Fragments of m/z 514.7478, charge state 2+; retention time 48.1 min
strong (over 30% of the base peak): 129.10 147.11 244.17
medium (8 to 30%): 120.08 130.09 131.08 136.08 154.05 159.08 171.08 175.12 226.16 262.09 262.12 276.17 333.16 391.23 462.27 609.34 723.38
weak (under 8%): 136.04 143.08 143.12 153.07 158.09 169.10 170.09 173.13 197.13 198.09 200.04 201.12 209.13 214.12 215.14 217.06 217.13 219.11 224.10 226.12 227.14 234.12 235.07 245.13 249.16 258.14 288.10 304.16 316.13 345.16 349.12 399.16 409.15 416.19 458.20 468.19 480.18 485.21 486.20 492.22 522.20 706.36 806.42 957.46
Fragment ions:
ion	m/z
y1 +K	147.11
y2 +P	244.17
y3 +F	391.23
y4 +A	462.27
y5 +F	609.34
y6 +N	723.38
y8 +SM[Oxidation]	957.46
b2 +AS	159.08
y1-H2O	129.10
y1-NH3	130.09
y2-H2O	226.16
y2-NH3	227.14
y6-NH3	706.36
y7-CH4SO	806.42
b3-H2O	288.10
a2	131.08
int. SM[Oxidation]-H2O	217.06
int. FP-CO	217.13
int. FA	219.11
int. NF-CO	234.12
int. SM[Oxidation]	235.07
int. FP	245.13
int. M[Oxidation]N	262.09
int. NF	262.12
int. NFA	333.16
int. SM[Oxidation]N	349.12
int. M[Oxidation]NF	409.15
F immonium	120.08
Putative IDs:
#1 ASM[Oxidation]NFAFPK (confidence 0.99)
Calculated mass: 1027.4797 Da
Mass error: +1.3 ppm
Intensity explained: 69%
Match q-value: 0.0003
Species: Treponema denticola
Measured neutral mass: 1027.481 Da

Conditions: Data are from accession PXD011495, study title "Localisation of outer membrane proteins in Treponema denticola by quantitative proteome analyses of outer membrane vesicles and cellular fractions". Sample: Treponema denticola ATCC 35405. Digestion was done with trypsin. The spectra come from Q Exactive, and fragmentation was by HCD.